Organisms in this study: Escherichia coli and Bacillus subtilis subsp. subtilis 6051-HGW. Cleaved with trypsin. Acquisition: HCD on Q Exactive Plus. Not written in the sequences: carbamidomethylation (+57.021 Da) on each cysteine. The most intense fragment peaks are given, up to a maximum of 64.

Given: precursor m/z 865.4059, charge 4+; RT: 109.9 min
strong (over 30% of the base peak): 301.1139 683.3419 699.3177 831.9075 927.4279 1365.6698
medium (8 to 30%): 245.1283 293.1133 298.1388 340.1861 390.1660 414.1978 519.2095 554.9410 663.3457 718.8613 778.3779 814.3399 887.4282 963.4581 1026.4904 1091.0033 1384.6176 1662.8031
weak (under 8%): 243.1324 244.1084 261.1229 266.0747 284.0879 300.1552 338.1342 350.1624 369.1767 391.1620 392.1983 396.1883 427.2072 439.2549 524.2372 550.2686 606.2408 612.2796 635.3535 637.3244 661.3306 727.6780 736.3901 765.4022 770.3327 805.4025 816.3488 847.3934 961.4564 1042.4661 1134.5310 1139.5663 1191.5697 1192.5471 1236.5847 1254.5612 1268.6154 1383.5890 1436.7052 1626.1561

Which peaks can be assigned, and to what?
{"427.2072": "y3", "612.2796": "y5", "699.3177": "y6", "350.1624": "y6²⁺", "814.3399": "y7", "927.4279": "y8", "1026.4904": "y9", "1139.5663": "y10", "1268.6154": "y11", "1365.6698": "y12", "683.3419": "y12²⁺", "1436.7052": "y13", "718.8613": "y13²⁺", "1662.8031": "y15", "831.9075": "y15²⁺", "554.9410": "y15³⁺", "1042.4661": "y18²⁺", "1091.0033": "y19²⁺", "727.6780": "y19³⁺", "1134.5310": "y20²⁺", "301.1139": "b3", "414.1978": "b4", "805.4025": "b7", "963.4581": "b9", "1191.5697": "b11", "887.4282": "y16-H2O²⁺", "284.0879": "b3-NH3", "396.1883": "b4-H2O", "243.1324": "int. EI", "245.1283": "int. PF", "261.1229": "int. PY", "293.1133": "int. YE", "298.1388": "int. PEA", "300.1552": "int. GEI", "340.1861": "int. EIP", "390.1660": "int. PYE", "392.1983": "int. PFF", "439.2549": "int. PELV", "519.2095": "int. PYEE", "524.2372": "int. PEAPE", "550.2686": "int. PFFTG", "663.3457": "int. PFFTGI"}

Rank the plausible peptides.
{"NGEIPFFTGIDSPYEEPEAPELVLDSGQHDR": 0.99}